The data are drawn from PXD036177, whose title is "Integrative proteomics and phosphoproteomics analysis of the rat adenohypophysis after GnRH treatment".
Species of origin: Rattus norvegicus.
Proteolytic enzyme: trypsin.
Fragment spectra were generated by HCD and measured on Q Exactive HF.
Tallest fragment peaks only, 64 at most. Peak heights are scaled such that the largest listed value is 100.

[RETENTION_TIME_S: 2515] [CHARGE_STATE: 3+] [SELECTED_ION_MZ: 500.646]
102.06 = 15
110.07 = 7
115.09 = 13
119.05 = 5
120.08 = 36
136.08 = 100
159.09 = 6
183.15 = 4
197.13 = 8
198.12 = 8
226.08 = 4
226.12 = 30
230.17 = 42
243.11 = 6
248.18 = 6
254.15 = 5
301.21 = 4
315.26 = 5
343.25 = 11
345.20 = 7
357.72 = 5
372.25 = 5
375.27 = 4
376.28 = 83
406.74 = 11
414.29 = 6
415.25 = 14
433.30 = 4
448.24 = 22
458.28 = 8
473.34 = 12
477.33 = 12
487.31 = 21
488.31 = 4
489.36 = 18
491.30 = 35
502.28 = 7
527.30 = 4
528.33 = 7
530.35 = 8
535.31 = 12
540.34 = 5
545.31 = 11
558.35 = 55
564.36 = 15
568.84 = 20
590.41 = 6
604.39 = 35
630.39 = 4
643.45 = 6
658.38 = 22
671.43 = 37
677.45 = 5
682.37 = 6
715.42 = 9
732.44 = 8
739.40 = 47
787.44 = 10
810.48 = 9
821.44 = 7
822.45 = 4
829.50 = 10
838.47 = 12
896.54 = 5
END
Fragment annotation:
m/z 376.28: y(1)+ +K(+229.16)
m/z 491.30: y(2)+ +D
m/z 829.50: y(5)+ +LQP
m/z 415.25: y(5)++
m/z 343.25: b(1)+ +(+229.16)-I
m/z 558.35: b(3)+ +NT
m/z 671.43: b(4)+ +L
m/z 406.74: y(5)-NH3++
m/z 540.34: b(3)-H2O+
m/z 315.26: a(1)+
m/z 530.35: a(3)+
m/z 230.17: cleaved tag
Possible peptides:
1. (+229.16)-INTLLQPDK(+229.16) [0.95]
Modified residues: a TMT 6/10/11-plex tag on the N-terminus and a TMT 6/10/11-plex tag on K9; Chemical formula: C62[13C]8H120N14[15N]2O19; Share of listed intensity explained: 32%; Cleavages seen: 5 of 8; Protein match: non-specific serine/threonine protein kinase (Myo3b, F1LWJ6); Position in protein: 715-723; Observed mass: 1498.916 Da; Stretches of unproven order: N2-T3, L5-P7